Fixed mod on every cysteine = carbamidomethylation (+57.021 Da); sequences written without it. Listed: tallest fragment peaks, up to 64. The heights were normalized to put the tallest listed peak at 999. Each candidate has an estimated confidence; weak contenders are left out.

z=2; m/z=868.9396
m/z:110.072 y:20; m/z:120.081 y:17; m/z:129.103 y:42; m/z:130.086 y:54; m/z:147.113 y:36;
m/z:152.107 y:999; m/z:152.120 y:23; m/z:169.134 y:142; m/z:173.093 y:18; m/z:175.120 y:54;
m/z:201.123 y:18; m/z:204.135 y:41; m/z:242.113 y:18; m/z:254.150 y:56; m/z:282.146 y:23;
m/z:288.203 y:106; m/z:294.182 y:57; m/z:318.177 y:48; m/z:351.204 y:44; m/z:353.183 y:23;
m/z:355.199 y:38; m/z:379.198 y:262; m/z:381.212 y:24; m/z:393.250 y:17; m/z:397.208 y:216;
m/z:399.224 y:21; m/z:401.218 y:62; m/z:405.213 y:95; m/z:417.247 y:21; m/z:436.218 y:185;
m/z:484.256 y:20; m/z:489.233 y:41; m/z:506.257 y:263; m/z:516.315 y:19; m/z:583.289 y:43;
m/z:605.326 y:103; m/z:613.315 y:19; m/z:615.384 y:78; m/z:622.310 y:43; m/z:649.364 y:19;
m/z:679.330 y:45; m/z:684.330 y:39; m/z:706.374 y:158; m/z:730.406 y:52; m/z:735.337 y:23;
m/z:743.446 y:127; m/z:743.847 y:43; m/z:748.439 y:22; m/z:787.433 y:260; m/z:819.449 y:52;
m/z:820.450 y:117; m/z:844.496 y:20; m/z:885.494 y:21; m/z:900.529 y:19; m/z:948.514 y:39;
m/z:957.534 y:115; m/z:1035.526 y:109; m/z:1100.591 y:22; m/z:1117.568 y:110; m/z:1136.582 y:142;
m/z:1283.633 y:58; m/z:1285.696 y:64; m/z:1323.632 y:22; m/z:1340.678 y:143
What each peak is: 147.11 -> y1 +K | 204.14 -> y2 +G | 318.18 -> y3 +N | 405.21 -> y4 +S | 506.26 -> y5 +T | 605.33 -> y6 +V | 706.37 -> y7 +T | 1035.53 -> y10 +SEI | 1136.58 -> y11 +T | 1340.68 -> y13 +GF | 397.21 -> b3 +EAK[Crotonyl] | 129.10 -> y1-H2O | 130.09 -> y1-NH3 | 489.23 -> y5-NH3 | 1323.63 -> y13-NH3 | 379.20 -> b3-H2O | 436.22 -> b4-H2O | 583.29 -> b5-H2O | 684.33 -> b6-H2O | 173.09 -> a2 | 201.12 -> internal TV | 254.15 -> internal K[Crotonyl]G | 401.22 -> internal K[Crotonyl]GF | 120.08 -> immonium F
Interpretation: EAK[Crotonyl]GFTSEITVTSNGK (99%)
Modifications: crotonylation on K3
Chemical formula: C75H121N19O28
Precursor error: +1.0 ppm
Explained intensity: 42%
Bonds covered: 10 of 15
Source protein: Phosphocarrier protein HPr (ptsH, P0AA06)
Protein positions: 25-40
Observed mass: 1735.865 Da

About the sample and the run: Taxon: Escherichia coli. Recorded for this sample: material: whole-cell protein; genotype: wild type; extract: crotonyl-lysine peptide enrichment. Digestion was done with trypsin. Spectra from Q Exactive, fragmentation method HCD.